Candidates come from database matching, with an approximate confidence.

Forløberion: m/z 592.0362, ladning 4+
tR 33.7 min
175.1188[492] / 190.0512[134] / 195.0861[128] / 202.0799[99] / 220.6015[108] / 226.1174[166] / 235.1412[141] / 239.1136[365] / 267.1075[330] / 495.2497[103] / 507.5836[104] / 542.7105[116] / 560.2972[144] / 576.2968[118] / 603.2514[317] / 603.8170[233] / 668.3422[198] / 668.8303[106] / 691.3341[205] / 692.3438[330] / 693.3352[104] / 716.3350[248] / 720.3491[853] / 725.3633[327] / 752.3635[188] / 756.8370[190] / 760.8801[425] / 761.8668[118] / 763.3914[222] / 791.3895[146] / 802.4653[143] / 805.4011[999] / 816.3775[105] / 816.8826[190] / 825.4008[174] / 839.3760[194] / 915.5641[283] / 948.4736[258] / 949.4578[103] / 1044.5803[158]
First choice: THYSNIEANESEEVRQFRR
Confidence: 0.99
Alternative assignments: none
PTMs: none | Chemical formula: C99H153N33O35 | Precursor error: -2.1 ppm | Matched intensity: 34% | Bonds covered: 8 of 18 | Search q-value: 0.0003 | Source protein: Calpain small subunit 1 (CAPNS1, P04632) | Observed mass: 2364.116 Da
Explained peaks:
  175.12 y1
  603.82 y9++
  668.34 y10++
  725.36 y11++
  760.88 y12++
  825.40 y13++
  239.11 b2
  603.25 b5
  716.34 b6
  752.36 y12-NH3++
  816.88 y13-NH3++

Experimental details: The sample originates from Homo sapiens. Sample details: strain: HEK293; material: cell lysate; extract: GFP-Trap affinity pull-down. Peptides were generated by digestion with trypsin. The measurements used Q Exactive HF-X as the mass spectrometer and HCD for fragmentation.